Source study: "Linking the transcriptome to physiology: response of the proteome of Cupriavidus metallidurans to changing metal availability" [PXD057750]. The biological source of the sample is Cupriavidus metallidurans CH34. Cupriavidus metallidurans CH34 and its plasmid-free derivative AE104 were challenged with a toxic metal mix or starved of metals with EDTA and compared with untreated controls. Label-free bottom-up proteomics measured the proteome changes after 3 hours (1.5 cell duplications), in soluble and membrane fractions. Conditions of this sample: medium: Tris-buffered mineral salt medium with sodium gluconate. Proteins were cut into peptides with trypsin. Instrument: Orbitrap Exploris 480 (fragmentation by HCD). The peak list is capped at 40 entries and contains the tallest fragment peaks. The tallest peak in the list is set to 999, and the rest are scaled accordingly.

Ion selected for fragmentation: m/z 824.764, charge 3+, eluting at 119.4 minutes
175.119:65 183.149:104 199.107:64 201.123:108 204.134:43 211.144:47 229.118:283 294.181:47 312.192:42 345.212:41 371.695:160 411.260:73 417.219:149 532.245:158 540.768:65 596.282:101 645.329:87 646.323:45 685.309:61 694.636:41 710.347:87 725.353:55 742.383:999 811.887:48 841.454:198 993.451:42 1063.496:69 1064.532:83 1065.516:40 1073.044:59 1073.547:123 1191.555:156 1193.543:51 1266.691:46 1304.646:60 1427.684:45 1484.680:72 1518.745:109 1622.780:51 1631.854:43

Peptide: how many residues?
23 residues long.

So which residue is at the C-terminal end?
Residue: arginine (R).

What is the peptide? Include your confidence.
{"IDVPTLVLHGDDDQIVPIDNAGR": "99%"}

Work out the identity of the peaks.
y(1) = 175.119, PI-CO internal = 183.149, PT internal = 199.107, a(2) = 201.123, PI internal = 211.144, b(2) = 229.118, PTL-H2O internal = 294.181, PTL internal = 312.192, y(7)²⁺ = 371.695, VPTL internal = 411.260, y(4) = 417.219, y(5) = 532.245, y(6) = 645.329, y(7)-NH3 = 725.353, y(7) = 742.383, y(8) = 841.454, y(20)-NH3²⁺ = 1064.532, y(20)²⁺ = 1073.044, y(20)²⁺ isotope = 1073.547, y(13) = 1427.684, y(14) = 1484.680, b(14) = 1518.745